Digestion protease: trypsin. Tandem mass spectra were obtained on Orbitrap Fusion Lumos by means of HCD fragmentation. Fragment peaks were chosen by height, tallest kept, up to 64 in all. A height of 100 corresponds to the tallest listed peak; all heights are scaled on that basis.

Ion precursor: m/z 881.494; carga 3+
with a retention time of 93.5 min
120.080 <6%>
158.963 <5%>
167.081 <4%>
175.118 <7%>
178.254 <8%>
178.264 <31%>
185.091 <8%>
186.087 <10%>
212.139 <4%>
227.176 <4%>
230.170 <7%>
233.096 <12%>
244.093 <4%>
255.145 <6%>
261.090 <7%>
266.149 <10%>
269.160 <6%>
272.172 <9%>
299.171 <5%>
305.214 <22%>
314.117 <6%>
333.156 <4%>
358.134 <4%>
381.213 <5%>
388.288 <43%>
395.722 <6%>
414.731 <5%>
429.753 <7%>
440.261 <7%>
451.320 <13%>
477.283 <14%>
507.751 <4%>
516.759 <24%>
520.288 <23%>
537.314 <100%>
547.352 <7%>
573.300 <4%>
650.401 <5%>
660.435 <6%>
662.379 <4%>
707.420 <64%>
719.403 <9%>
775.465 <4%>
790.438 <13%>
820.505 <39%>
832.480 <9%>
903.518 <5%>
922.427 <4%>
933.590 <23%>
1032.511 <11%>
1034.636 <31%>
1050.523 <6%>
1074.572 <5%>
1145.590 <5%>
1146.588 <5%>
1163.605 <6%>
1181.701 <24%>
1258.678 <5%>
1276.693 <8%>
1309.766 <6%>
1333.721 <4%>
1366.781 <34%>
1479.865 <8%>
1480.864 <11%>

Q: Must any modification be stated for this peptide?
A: Yes - a TMTpro tag on K7.

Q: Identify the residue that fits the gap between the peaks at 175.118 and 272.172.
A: They sit 97.054 apart, and that matches proline (P) (residue mass 97.053).

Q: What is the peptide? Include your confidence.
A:
1. EMAGDNK[TMTpro]LLGQFTLIGIPPAPR (confidence 0.99)

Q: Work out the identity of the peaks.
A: 120.080 immonium F, 175.118 y1, 186.087 int. GQ, 227.176 int. LL, 233.096 a2, 244.093 int. AGD, 255.145 y2-NH3, 261.090 b2, 266.149 int. PPA, 269.160 y5^2, 272.172 y2, 299.171 int. LGQ, 305.214 tag ion, 314.117 b3-H2O, 333.156 int. GQF, 358.134 int. AGDN, 440.261 y4, 516.759 b7-H2O^2, 520.288 y5-NH3, 537.314 y5, 547.352 int. NK[TMTpro], 573.300 b8-H2O^2, 650.401 y6, 660.435 int. NK[TMTpro]L, 662.379 int. DNK[TMTpro], 707.420 y7, 719.403 int. GDNK[TMTpro], 775.465 int. DNK[TMTpro]L, 820.505 y8, 933.590 y9, 1032.511 b7-H2O, 1034.636 y10, 1050.523 b7, 1145.590 b8-H2O, 1146.588 b8-NH3, 1163.605 b8, 1181.701 y11, 1258.678 b9-H2O, 1276.693 b9, 1309.766 y12, 1333.721 b10, 1366.781 y13, 1479.865 y14, 1480.864 y14 iso1

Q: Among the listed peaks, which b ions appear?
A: b2, b7, b8, b9 and b10.

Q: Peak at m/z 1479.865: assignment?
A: The signal at m/z 1479.865 is annotated y14: the last 14 residues (LGQFTLIGIPPAPR), charge 1+.